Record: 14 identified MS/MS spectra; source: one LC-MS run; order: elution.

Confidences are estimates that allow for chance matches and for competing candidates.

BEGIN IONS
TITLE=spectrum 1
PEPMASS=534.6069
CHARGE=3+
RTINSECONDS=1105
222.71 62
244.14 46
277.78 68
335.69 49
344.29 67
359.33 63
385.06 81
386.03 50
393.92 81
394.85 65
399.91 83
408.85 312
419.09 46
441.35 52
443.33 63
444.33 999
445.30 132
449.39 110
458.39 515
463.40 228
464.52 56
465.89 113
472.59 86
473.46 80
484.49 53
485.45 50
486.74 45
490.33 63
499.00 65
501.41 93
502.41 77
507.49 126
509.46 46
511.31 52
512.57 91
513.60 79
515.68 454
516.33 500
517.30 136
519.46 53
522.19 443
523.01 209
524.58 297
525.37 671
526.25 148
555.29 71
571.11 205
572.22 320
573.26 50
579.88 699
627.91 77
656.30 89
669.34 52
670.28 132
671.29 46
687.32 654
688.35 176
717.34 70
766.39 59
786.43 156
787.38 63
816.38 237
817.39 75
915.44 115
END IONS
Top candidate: KKEDTDVVDQPTAR
P(correct): 99%
Precursor neutral mass: 1600.799 Da
Fragment ions: 444.33: y4, 222.71: y4 2+, 572.22: y5 +Q, 687.32: y6 +D, 786.43: y7 +V, 393.92: y7 2+, 443.33: y8 2+ +V, 717.34: b6, 816.38: b7 +V, 408.85: b7 2+, 915.44: b8 +V, 458.39: b8 2+, 515.68: b9 2+ +D, 579.88: b10 2+ +Q, 555.29: y5-NH3, 669.34: y6-H2O, 399.91: b7-H2O 2+, 449.39: b8-H2O 2+, 445.30: y4 isotope, 573.26: y5 isotope, 688.35: y6 isotope, 787.38: y7 isotope, 817.39: b7 isotope

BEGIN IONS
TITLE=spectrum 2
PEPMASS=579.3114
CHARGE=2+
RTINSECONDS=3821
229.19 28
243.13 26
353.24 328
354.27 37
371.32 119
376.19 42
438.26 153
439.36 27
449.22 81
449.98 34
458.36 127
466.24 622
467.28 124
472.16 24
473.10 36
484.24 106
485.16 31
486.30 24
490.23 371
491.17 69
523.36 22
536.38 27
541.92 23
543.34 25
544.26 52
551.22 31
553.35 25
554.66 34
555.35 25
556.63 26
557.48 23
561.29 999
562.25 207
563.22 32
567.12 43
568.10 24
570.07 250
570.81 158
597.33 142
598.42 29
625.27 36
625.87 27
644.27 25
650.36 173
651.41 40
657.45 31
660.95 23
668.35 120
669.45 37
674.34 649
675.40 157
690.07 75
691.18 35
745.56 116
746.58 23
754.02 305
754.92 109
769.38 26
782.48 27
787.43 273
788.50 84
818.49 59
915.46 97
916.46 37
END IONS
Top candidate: ELQILANNDK
P(correct): 99%
Precursor neutral mass: 1156.608 Da
Fragment ions: 376.19: y3 +NDK, 490.23: y4 +N, 561.29: y5 +A, 674.34: y6 +L, 787.43: y7 +I, 915.46: y8 +Q, 458.36: y8 2+, 243.13: b2 +EL, 371.32: b3 +Q, 484.24: b4 +I, 597.33: b5 +L, 668.35: b6 +A, 782.48: b7 +N, 472.16: y4-H2O, 544.26: y5-NH3, 769.38: y7-H2O, 449.22: y8-H2O 2+, 353.24: b3-H2O, 466.24: b4-H2O, 650.36: b6-H2O, 485.16: b4 isotope, 491.17: y4 isotope, 562.25: y5 isotope, 598.42: b5 isotope, 669.45: b6 isotope, 675.40: y6 isotope, 788.50: y7 isotope, 916.46: y8 isotope

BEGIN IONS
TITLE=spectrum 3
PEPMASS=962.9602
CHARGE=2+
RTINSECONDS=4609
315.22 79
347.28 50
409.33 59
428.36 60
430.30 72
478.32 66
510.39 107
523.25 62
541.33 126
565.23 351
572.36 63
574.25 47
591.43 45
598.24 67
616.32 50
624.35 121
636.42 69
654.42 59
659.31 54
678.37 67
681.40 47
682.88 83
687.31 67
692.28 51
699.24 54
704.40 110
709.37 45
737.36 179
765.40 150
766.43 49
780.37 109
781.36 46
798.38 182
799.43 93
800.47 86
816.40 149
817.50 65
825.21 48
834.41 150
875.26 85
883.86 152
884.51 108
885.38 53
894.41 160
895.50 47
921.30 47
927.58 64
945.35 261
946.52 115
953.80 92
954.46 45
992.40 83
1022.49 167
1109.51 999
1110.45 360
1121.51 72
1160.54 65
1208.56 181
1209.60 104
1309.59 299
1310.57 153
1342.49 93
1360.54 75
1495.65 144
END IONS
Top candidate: ASVGDGETVSQESISMTVK
P(correct): 99%
Precursor neutral mass: 1923.906 Da
Fragment ions: 347.28: y3 +TVK, 478.32: y4 +M, 565.23: y5 +S, 678.37: y6 +I, 765.40: y7 +S, 894.41: y8 +E, 1022.49: y9 +Q, 1109.51: y10 +S, 1208.56: y11 +V, 1309.59: y12 +T, 1495.65: y14 +GE, 834.41: y16 2+ +GD, 883.86: y17 2+ +V, 927.58: y18 2+ +S, 315.22: b4, 616.32: b7 +DGE, 816.40: b9 +TV, 1160.54: b12 +SQE, 1360.54: b14 +SI, 598.24: b7-H2O, 699.24: b8-H2O, 798.38: b9-H2O, 1342.49: b14-H2O, 953.80: precursor-H2O 2+, 766.43: y7 isotope, 799.43: b9-H2O isotope, 817.50: b9 isotope, 895.50: y8 isotope, 1110.45: y10 isotope, 1209.60: y11 isotope, 1310.57: y12 isotope

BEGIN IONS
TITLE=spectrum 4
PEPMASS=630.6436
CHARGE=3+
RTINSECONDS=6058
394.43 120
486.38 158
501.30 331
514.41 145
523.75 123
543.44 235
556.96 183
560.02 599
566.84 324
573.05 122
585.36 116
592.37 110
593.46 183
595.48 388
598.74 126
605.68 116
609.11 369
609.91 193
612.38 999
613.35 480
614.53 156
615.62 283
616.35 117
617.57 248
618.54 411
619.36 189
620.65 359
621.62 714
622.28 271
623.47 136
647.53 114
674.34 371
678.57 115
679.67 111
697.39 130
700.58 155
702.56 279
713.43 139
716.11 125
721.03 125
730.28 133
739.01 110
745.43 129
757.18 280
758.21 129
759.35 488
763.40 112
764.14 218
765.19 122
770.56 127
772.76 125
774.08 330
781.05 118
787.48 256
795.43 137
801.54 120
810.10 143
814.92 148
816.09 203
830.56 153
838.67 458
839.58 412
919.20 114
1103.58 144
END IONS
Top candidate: DVEFTNNVAIIC[Carbamidomethyl]QNPR
P(correct): 90%
Precursor neutral mass: 1888.909 Da
Fragment ions: 514.41: y4, 674.34: y5 +C[Carbamidomethyl], 787.48: y6 +I, 394.43: y6 2+, 486.38: y8 2+ +AI, 700.58: y12 2+, 774.08: y13 2+ +F, 838.67: y14 2+ +E, 592.37: b5, 1103.58: b10, 609.11: b11 2+ +I, 810.10: b14 2+ +C[Carbamidomethyl]QN

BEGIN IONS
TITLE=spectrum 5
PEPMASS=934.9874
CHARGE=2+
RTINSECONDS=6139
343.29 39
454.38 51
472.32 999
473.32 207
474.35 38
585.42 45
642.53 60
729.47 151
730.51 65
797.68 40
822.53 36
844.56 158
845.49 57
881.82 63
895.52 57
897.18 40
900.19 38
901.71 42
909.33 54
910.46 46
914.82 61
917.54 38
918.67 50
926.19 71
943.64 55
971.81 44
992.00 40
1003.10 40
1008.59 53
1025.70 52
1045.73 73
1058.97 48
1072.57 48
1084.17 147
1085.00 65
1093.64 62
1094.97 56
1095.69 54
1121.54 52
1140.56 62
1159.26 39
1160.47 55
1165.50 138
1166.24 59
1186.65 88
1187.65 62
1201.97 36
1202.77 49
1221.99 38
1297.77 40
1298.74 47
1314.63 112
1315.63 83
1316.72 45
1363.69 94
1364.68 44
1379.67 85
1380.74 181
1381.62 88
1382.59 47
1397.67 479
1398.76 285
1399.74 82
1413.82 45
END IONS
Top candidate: LNDLVQNEVDSGIPLSR
P(correct): 99%
Precursor neutral mass: 1867.960 Da
Fragment ions: 472.32: y4, 585.42: y5 +I, 642.53: y6 +G, 729.47: y7 +S, 844.56: y8 +D, 943.64: y9 +V, 1072.57: y10 +E, 1186.65: y11 +N, 1314.63: y12 +Q, 1413.82: y13 +V, 343.29: b3 +LND, 1140.56: b10, 1397.67: b13 +SGI, 454.38: y4-H2O, 1008.59: b9-NH3, 1379.67: b13-H2O, 1380.74: b13-NH3, 926.19: precursor-H2O 2+, 473.32: y4 isotope, 730.51: y7 isotope, 845.49: y8 isotope, 1187.65: y11 isotope, 1315.63: y12 isotope, 1381.62: b13-NH3 isotope, 1398.76: b13 isotope

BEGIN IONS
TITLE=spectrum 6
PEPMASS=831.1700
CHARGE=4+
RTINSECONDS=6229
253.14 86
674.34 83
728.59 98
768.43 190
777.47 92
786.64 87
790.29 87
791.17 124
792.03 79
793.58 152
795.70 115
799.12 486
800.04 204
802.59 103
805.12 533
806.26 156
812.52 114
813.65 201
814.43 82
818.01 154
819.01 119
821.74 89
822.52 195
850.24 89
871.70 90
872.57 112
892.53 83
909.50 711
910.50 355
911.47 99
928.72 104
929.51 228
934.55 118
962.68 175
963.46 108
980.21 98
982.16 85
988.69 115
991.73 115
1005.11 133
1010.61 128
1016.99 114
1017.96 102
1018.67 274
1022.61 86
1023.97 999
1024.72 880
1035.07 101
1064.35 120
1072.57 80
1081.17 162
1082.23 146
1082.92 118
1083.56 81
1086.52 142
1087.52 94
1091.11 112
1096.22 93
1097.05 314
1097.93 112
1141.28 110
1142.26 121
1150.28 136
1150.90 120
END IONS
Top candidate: DHPSPQEQAEEVKEFDAAYKLPIEKPVIN
P(correct): 90%
Precursor neutral mass: 3320.651 Da
Fragment ions: 812.52: y7, 909.50: y8 +P, 1022.61: y9 +L, 962.68: y25 3+, 1023.97: y27 3+ +PS, 253.14: b2 +DH, 791.17: b7, 674.34: b12 2+, 1005.11: b18 2+, 1086.52: b19 2+ +Y, 805.12: b21 3+ +KL, 792.03: b7 isotope, 910.50: y8 isotope

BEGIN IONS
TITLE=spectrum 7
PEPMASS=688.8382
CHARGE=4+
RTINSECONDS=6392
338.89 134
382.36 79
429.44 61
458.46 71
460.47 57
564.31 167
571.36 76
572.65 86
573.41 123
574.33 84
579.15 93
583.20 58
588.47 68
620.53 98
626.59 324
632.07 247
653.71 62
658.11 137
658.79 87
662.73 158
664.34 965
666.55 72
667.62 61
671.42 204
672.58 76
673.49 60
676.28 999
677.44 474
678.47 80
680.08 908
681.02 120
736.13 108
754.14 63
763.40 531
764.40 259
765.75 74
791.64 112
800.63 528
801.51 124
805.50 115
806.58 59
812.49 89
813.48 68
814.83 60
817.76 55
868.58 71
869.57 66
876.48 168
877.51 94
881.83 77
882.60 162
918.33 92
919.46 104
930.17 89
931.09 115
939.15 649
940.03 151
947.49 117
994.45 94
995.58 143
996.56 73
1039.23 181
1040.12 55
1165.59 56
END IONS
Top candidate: QFHNMKPNAVGFVEYNLSPFEQR
P(correct): 90%
Precursor neutral mass: 2751.324 Da
Fragment ions: 579.15: y4, 676.28: y5 +P, 338.89: y5 2+, 763.40: y6 +S, 382.36: y6 2+, 876.48: y7 +L, 736.13: b13 2+, 800.63: b14 2+ +E, 881.83: b15 2+ +Y, 939.15: b16 2+ +N, 626.59: b16 3+, 995.58: b17 2+ +L, 664.34: b17 3+, 930.17: b16-H2O 2+, 1039.23: b18 2+ or y18-H2O 2+, 677.44: y5 isotope, 764.40: y6 isotope, 877.51: y7 isotope

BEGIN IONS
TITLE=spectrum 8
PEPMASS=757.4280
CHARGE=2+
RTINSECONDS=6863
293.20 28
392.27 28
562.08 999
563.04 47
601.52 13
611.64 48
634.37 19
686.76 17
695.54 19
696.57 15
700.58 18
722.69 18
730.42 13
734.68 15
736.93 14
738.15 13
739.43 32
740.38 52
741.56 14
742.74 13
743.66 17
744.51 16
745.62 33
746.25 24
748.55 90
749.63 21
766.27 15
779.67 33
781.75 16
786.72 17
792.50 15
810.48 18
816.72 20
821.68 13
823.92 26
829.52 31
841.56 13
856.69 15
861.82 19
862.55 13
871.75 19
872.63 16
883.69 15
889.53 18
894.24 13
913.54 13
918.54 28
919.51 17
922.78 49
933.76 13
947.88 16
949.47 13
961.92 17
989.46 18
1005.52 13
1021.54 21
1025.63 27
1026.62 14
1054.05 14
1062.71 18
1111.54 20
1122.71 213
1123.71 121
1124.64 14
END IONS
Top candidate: EYVPPVEVEVLIK
P(correct): 99%
Precursor neutral mass: 1512.841 Da
Fragment ions: 829.52: y7, 1025.63: y9 +PV, 1122.71: y10 +P, 562.08: y10 2+, 611.64: y11 2+ +V, 293.20: b2 +EY, 392.27: b3 +V, 748.55: precursor-H2O 2+, 1026.62: y9 isotope, 1123.71: y10 isotope

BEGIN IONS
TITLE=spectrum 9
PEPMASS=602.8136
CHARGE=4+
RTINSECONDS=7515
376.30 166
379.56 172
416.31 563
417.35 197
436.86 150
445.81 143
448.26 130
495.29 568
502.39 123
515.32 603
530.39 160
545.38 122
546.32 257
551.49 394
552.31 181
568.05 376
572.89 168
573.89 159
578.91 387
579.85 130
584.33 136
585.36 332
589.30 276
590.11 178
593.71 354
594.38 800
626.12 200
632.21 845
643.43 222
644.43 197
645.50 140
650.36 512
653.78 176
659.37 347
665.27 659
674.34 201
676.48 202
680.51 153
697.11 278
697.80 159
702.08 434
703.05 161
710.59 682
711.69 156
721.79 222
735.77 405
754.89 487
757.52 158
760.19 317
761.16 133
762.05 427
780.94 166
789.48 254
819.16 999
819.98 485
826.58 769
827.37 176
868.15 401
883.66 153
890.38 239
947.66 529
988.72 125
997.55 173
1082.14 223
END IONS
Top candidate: KGFDPESEVLKEYENQVLGVK
P(correct): 99%
Precursor neutral mass: 2407.225 Da
Fragment ions: 416.31: y4, 515.32: y5 +V, 643.43: y6 +Q, 757.52: y7 +N, 653.78: y11 2+, 710.59: y12 2+ +L, 760.19: y13 2+ +V, 868.15: y15 2+ +SE, 448.26: b4, 545.38: b5 +P, 674.34: b6 +E, 890.38: b8 +SE, 445.81: b8 2+, 495.29: b9 2+ +V, 680.51: b12 2+ +LKE, 762.05: b13 2+ +Y, 826.58: b14 2+ +E, 883.66: b15 2+ +N, 947.66: b16 2+ +Q, 632.21: b16 3+, 665.27: b17 3+ +V, 1082.14: b19 2+ +LG, 551.49: b14 3+ or b10 2+, 417.35: y4 isotope

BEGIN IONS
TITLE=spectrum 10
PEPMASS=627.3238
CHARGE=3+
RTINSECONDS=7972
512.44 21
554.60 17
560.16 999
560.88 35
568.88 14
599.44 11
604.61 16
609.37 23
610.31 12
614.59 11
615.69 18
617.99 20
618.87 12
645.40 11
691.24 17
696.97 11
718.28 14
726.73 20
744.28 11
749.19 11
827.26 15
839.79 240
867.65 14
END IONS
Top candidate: SDPEAMLLHQIEQLQK
P(correct): 90%
Precursor neutral mass: 1878.950 Da
Fragment ions: 512.44: y8 2+, 726.73: y12 2+, 839.79: y14 2+ +PE, 560.16: y14 3+, 609.37: b11-H2O 2+

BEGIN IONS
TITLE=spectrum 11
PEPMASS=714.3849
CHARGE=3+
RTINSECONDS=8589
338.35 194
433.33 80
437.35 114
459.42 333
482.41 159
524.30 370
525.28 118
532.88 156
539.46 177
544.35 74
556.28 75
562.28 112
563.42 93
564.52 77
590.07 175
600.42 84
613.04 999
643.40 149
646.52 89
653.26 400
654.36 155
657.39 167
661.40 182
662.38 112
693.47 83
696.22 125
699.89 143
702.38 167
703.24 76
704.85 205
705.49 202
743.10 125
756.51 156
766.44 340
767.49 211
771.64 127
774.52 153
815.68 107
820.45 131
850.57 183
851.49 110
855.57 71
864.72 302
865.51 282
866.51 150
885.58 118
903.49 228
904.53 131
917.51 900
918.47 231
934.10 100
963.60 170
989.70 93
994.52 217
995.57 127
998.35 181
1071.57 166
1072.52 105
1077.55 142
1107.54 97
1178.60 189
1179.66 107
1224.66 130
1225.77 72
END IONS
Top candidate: LHIEPFLINFPYGPDLQK
P(correct): 99%
Precursor neutral mass: 2140.133 Da
Fragment ions: 600.42: y5, 657.39: y6 +G, 820.45: y7 +Y, 917.51: y8 +P, 459.42: y8 2+, 532.88: y9 2+ +F, 1178.60: y10 +N, 590.07: y10 2+, 646.52: y11 2+ +I, 850.57: b7, 963.60: b8 +I, 482.41: b8 2+, 1077.55: b9 +N, 539.46: b9 2+, 1224.66: b10 +F, 613.04: b10 2+, 661.40: b11 2+ +P, 743.10: b12 2+ +Y, 771.64: b13 2+ +G, 934.10: b16 2+ +PDL, 998.35: b17 2+ +Q, 851.49: b7 isotope, 918.47: y8 isotope, 1179.66: y10 isotope, 1225.77: b10 isotope

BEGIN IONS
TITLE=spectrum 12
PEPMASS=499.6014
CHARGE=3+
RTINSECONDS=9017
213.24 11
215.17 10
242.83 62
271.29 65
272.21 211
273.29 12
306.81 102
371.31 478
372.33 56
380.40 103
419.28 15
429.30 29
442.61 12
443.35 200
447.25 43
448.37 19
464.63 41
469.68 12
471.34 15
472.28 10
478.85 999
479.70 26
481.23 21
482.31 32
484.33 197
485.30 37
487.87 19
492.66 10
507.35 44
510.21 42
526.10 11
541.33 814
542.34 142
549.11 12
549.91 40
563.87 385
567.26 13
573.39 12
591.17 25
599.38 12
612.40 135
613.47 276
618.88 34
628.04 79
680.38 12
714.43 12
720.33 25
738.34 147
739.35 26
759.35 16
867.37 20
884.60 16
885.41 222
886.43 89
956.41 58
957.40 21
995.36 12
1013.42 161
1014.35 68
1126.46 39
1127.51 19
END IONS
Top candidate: LEGFSGFFAGLVPR
P(correct): 99%
Precursor neutral mass: 1495.782 Da
Fragment ions: 272.21: y2 +PR, 371.31: y3 +V, 484.33: y4 +L, 242.83: y4 2+, 541.33: y5 +G, 271.29: y5 2+, 612.40: y6 +A, 306.81: y6 2+, 380.40: y7 2+ +F, 482.31: y9 2+ +GF, 628.04: y12 2+ +GFS, 447.25: b4, 591.17: b6 +SG, 738.34: b7 +F, 885.41: b8 +F, 443.35: b8 2+, 956.41: b9 +A, 478.85: b9 2+, 1013.42: b10 +G, 507.35: b10 2+, 1126.46: b11 +L, 563.87: b11 2+, 613.47: b12 2+ +V, 618.88: y12-H2O 2+, 429.30: b4-H2O, 720.33: b7-H2O, 867.37: b8-H2O, 372.33: y3 isotope, 485.30: y4 isotope, 542.34: y5 isotope, 739.35: b7 isotope, 886.43: b8 isotope, 957.40: b9 isotope, 1014.35: b10 isotope, 1127.51: b11 isotope

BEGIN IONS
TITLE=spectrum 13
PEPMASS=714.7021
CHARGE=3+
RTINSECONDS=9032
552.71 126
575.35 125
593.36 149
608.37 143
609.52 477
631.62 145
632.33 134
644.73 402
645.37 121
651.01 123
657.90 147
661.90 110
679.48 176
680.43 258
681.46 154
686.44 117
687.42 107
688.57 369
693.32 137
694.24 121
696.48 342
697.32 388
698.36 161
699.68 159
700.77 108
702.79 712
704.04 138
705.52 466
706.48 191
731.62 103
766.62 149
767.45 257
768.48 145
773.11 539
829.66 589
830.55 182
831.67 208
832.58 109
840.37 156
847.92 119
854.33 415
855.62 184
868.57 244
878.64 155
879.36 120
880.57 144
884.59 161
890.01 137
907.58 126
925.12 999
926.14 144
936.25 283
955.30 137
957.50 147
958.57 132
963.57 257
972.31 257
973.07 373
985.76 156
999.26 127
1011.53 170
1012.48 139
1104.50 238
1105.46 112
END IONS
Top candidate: VVGGSDFSELILASSSEGIFK
P(correct): 99%
Precursor neutral mass: 2141.084 Da
Fragment ions: 593.36: y5, 680.43: y6 +S, 767.45: y7 +S, 854.33: y8 +S, 697.32: y13 2+, 1104.50: b11, 552.71: b11 2+, 609.52: b12 2+ +L, 644.73: b13 2+ +A, 688.57: b14 2+ +S, 868.57: b18 2+, 925.12: b19 2+ +I, 768.48: y7 isotope, 1105.46: b11 isotope

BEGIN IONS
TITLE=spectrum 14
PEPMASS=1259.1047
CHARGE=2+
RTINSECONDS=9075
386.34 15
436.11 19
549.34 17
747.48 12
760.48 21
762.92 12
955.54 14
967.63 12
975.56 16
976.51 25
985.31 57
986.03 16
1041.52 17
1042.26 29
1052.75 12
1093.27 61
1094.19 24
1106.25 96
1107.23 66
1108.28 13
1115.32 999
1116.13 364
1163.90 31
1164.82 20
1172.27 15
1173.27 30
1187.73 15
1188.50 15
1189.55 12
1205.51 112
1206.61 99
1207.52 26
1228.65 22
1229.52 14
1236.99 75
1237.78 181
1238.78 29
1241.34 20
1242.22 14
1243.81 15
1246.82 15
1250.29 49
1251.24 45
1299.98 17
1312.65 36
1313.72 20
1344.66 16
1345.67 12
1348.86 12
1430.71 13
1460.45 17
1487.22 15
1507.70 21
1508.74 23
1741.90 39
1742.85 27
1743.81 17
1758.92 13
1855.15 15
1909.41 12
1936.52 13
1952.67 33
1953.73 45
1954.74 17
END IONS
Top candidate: [Acetyl]-MDFLPISFYRPGYQAQGTPMR
P(correct): 99%
Precursor neutral mass: 2516.195 Da
Fragment ions: 760.48: y7, 1205.51: y11, 985.31: y17 2+, 1115.32: y19 2+ +FL, 1312.65: b10, 1507.70: y13-NH3, 1741.90: y15-NH3, 1106.25: y19-H2O 2+, 1250.29: precursor-H2O 2+, 1206.61: y11 isotope, 1313.72: b10 isotope, 1508.74: y13-NH3 isotope, 1742.85: y15-NH3 isotope

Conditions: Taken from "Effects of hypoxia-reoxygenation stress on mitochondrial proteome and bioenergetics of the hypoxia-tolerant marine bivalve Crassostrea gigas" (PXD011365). Source organism: Magallana gigas. Cleavage enzyme: trypsin. The fragmentation method was CID. Expect fragment mass errors of up to 0.5 m/z.